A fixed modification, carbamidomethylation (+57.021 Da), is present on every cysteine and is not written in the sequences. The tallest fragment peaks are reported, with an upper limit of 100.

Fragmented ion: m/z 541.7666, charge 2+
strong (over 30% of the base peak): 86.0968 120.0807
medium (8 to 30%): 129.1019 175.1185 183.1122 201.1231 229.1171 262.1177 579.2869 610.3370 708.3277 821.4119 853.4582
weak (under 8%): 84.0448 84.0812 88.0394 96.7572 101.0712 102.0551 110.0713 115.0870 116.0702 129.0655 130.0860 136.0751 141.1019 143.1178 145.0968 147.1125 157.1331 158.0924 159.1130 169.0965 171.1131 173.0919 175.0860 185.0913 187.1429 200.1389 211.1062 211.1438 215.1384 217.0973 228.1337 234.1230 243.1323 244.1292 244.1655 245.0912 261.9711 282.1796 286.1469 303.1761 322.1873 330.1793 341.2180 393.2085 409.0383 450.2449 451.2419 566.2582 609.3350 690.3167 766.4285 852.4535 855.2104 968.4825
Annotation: 175.1185: y1, 303.1761: y2, 450.2449: y3, 579.2869: y4, 708.3277: y5, 821.4119: y6, 262.1177: b2, 158.0924: y1-NH3, 286.1469: y2-NH3, 690.3167: y5-H2O, 245.0912: b2-NH3, 234.1230: a2, 200.1389: int NL-CO, 215.1384: int LE-CO, 228.1337: int NL, 243.1323: int LE, 84.0448: Imm-E-H2O, 86.0968: Imm-L/I, 101.0712: Imm-Q, 102.0551: Imm-E, 120.0807: Imm-F
Leading candidate: FNLEEFQR - 99%
Monoisotopic mass: 1081.5193 Da | Error: -0.6 ppm | Matched intensity: 62% | Bond coverage: 6 of 7 | Protein match: Eukaryotic translation initiation factor 3 subunit F (TRIADDRAFT_51319, B3RIH4) | Measured neutral mass: 1081.519 Da | Order not fixed by the main ion series: F1-N2

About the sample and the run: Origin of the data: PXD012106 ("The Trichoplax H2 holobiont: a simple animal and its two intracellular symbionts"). Origin (species): Trichoplax sp. H2. Recorded for this sample: material: whole animals. The proteins underwent trypsin digestion. Fragmentation was carried out by HCD, with Q Exactive as the instrument.